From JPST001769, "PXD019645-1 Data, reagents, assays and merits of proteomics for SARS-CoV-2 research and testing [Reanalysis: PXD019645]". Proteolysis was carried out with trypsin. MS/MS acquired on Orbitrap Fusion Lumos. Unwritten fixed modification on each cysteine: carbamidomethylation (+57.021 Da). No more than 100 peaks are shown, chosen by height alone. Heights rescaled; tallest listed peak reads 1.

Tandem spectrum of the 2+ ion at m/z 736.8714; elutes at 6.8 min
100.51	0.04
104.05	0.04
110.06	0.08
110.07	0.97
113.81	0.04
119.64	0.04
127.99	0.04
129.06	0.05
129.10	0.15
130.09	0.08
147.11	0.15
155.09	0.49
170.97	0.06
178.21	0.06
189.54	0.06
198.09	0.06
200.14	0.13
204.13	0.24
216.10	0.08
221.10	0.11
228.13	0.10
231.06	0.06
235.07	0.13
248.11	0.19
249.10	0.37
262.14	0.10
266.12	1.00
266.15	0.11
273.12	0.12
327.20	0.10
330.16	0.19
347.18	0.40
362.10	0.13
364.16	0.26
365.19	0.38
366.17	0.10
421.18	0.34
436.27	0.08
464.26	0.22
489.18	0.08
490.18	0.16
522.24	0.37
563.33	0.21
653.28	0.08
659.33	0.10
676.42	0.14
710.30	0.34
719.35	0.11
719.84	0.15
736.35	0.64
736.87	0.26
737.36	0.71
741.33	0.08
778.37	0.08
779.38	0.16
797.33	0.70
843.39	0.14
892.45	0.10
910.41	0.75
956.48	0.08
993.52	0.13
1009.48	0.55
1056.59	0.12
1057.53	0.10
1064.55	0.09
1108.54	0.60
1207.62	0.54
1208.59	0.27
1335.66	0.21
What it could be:
1. HQVVVISGMTGCGK: very high, 99%
Chemical formula: C61H105N19O19S2 | Monoisotopic mass: 1471.7276 Da | Mass error: +0.5 ppm | Intensity explained: 65% | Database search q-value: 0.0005
Fragment assignments:
104.05  immonium M
110.07  immonium H
129.10  y1-H2O
130.09  y1-NH3
147.11  y1
200.14  int(QV-CO)
204.13  y2
228.13  int(QV)
248.11  b2-H2O
249.10  b2-NH3
266.12  b2
327.20  int(QVV)
347.18  b3-H2O
364.16  y3
365.19  b3
421.18  y4
436.27  a4
464.26  b4
522.24  y5
563.33  b5
653.28  y6
659.33  y13-H2O^2+
676.42  b6
710.30  y7
736.87  p^2+
797.33  y8
910.41  y9
1009.48  y10
1108.54  y11
1207.62  y12
1335.66  y13